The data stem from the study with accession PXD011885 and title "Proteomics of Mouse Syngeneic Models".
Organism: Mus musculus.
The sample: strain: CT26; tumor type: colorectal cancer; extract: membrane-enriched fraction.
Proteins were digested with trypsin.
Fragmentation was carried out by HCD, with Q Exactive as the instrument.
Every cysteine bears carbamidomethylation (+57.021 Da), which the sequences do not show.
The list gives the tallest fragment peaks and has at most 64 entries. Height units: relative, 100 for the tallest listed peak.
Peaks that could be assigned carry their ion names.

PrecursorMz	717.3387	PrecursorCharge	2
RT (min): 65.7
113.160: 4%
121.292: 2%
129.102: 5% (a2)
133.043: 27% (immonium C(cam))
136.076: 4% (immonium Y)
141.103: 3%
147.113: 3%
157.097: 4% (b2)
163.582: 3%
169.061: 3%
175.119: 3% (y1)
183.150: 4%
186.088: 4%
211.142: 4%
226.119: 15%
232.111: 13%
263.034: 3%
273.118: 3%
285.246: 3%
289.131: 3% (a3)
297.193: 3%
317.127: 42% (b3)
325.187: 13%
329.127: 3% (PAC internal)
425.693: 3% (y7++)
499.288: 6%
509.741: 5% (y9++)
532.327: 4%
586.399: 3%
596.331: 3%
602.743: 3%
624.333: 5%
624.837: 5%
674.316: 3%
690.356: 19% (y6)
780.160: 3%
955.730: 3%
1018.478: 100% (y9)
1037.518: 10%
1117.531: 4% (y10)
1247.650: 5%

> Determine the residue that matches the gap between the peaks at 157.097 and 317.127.
Spacing 160.030 -> cysteine (C) with carbamidomethylation, residue mass 160.031.

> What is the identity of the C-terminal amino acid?
Arginine (R)

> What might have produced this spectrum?
- GVCVPACPPGTYR - 0.99

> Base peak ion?
Peak m/z 1018.478 -> y9: the last 9 residues (PACPPGTYR), charge 1+.

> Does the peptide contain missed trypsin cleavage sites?
It has none.

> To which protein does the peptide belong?
Insulin-like growth factor 1 receptor (Igf1r, Q60751), residues 258 to 270.

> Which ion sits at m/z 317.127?
The signal at m/z 317.127 is annotated b3: the first 3 residues (GVC), charge 1+.